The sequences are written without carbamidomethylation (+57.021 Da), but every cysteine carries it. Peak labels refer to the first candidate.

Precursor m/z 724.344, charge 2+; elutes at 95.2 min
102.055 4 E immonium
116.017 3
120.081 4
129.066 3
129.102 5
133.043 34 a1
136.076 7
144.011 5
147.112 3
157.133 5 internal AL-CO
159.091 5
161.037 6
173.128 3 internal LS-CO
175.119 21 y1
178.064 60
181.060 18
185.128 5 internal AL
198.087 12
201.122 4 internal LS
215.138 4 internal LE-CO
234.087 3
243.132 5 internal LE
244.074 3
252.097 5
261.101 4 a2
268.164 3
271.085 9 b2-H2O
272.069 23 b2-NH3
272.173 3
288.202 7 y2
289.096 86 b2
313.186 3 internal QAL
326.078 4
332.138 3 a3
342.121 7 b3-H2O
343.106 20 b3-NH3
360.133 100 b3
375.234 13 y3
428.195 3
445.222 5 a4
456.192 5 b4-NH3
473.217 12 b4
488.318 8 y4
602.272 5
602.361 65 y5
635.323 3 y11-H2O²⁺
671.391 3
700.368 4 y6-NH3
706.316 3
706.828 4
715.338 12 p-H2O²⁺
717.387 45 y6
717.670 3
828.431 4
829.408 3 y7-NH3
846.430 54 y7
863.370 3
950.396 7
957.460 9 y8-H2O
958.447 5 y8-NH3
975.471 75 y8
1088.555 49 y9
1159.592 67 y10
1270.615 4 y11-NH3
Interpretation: CQALEEN(deam)NLSLR, good, 95%
Modified residues: deamidation on N7; Formula: C58H98N18O23S; Calculated mass: 1446.6773 Da; Intensity explained: 81%; Bond coverage: 10 of 11; Organism: Homo sapiens; Neutral mass: 1446.673 Da

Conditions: Taxon: Homo sapiens. The proteins were cleaved with trypsin. Which fragmentation method? HCD.